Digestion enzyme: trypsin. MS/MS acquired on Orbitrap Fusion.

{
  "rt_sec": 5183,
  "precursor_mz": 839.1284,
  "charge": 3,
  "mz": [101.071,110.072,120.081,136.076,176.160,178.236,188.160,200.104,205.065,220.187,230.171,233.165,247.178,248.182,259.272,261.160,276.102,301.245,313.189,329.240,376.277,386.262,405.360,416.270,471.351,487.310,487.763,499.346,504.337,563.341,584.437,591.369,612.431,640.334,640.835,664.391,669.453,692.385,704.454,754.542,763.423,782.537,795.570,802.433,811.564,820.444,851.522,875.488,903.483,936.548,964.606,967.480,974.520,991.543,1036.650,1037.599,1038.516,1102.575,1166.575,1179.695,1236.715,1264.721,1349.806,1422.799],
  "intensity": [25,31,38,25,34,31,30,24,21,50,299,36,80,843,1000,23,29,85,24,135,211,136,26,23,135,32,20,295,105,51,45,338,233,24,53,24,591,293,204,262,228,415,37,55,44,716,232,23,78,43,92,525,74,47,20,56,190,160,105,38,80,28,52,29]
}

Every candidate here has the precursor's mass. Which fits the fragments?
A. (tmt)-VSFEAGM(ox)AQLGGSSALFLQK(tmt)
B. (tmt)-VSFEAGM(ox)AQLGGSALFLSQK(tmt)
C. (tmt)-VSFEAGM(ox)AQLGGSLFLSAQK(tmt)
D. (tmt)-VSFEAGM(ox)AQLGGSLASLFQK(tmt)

Answer: B, (tmt)-VSFEAGM(ox)AQLGGSALFLSQK(tmt).

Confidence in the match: 99%
Annotated peaks: immonium Q = 101.071, immonium F = 120.081, AQ internal = 200.104, GM(ox) internal = 205.065, whole tag = 230.171, LF-CO internal = 233.165, LF internal = 261.160, AGM(ox) internal = 276.102, a1 = 301.245, AQL internal = 313.189, b1 = 329.240, y1 = 376.277, b2 = 416.270, y2-NH3 = 487.310, y2 = 504.337, b3 = 563.341, y3 = 591.369, a4 = 664.391, b4 = 692.385, y4 = 704.454, b5 = 763.423, b6-H2O = 802.433, b6 = 820.444, y5 = 851.522, b7-CH4SO = 903.483, y6 = 964.606, b7 = 967.480, b8-CH4SO = 974.520, b8 = 1038.516, b9-CH4SO = 1102.575, b9 = 1166.575, y9 = 1179.695, y10 = 1236.715, y11 = 1349.806